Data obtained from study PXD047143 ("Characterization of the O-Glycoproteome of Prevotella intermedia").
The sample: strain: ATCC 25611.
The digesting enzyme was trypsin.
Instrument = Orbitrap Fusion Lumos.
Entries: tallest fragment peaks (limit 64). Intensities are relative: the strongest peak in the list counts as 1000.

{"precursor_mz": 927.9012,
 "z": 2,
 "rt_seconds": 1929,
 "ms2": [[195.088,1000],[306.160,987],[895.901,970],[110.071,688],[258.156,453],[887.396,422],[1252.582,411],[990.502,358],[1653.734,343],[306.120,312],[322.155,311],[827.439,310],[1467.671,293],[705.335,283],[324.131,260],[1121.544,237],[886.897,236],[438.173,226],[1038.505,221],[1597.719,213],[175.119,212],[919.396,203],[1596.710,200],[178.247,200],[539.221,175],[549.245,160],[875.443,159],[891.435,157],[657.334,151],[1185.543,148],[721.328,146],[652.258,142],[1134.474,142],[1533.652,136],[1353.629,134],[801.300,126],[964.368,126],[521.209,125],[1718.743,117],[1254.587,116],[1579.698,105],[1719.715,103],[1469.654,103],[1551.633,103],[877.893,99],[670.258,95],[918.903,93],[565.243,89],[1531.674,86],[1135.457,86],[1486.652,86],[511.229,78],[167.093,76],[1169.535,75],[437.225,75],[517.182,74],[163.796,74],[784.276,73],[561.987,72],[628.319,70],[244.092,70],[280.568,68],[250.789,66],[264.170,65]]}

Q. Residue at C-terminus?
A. The residue is arginine (R).

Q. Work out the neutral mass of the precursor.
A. Multiplying (m/z − 1.00728) by 2 gives a neutral mass of 1853.788 Da.

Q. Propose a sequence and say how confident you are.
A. HGENTMMYGIGVGADM[Oxidation]R (prob. 98%)

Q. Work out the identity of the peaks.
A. 110.071 [H immonium], 167.093 [a2], 175.119 [y1], 195.088 [b2], 244.092 [internal GAD], 258.156 [y2-CH4SO], 306.120 [b3-H2O], 322.155 [y2], 324.131 [b3], 438.173 [b4], 511.229 [a5], 521.209 [b5-H2O], 539.221 [b5], 565.243 [y5], 652.258 [b6-H2O], 657.334 [y7-CH4SO], 670.258 [b6], 721.328 [y7], 784.276 [b7-NH3], 801.300 [b7], 827.439 [y9-CH4SO], 891.435 [y9], 895.901 [precursor-CH4SO++], 918.903 [precursor-H2O++], 919.396 [precursor-NH3++], 964.368 [b8], 990.502 [y10-CH4SO], 1121.544 [y11-CH4SO], 1134.474 [b10], 1185.543 [y11], 1252.582 [y12-CH4SO], 1353.629 [y13-CH4SO], 1467.671 [y14-CH4SO], 1531.674 [y14], 1533.652 [b15], 1596.710 [y15-CH4SO], 1597.719 [y15-CH4SO iso1], 1653.734 [y16-CH4SO]

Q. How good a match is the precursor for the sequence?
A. m/z calculated: 927.9002. Resulting error: +1.1 ppm.

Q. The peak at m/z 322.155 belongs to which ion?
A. The ion y2 accounts for m/z 322.155: the last 2 residues (MR), charge 1+.